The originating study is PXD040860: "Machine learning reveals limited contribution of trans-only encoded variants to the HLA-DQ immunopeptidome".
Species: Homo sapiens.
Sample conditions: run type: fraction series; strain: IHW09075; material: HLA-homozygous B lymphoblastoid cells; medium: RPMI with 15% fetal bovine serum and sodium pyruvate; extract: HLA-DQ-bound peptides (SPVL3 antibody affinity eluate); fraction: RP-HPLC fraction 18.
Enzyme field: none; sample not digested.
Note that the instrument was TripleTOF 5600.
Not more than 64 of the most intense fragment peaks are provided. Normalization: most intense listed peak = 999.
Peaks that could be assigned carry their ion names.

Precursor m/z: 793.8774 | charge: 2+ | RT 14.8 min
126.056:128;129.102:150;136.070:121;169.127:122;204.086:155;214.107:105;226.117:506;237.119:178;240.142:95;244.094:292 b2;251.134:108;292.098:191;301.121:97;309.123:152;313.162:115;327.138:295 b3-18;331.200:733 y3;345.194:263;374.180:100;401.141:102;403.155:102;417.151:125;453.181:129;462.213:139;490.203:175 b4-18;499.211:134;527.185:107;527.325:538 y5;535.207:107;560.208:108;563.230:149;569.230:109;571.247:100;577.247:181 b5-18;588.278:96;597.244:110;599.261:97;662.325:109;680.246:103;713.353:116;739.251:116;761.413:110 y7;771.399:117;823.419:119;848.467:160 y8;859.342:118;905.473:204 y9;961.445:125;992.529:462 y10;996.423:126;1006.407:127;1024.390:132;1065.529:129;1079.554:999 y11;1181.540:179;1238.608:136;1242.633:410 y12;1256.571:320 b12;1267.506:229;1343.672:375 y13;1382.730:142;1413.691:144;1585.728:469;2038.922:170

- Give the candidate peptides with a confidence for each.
  ENTYSSGSSFPVPKS
Certainty: 99%

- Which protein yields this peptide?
  Desmoglein-2 (DSG2, Q14126), residues 879 to 893.

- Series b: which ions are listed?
  b2 and b12.

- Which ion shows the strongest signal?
  That peak, m/z 1079.554, is y11: the last 11 residues (SSGSSFPVPKS), charge 1+.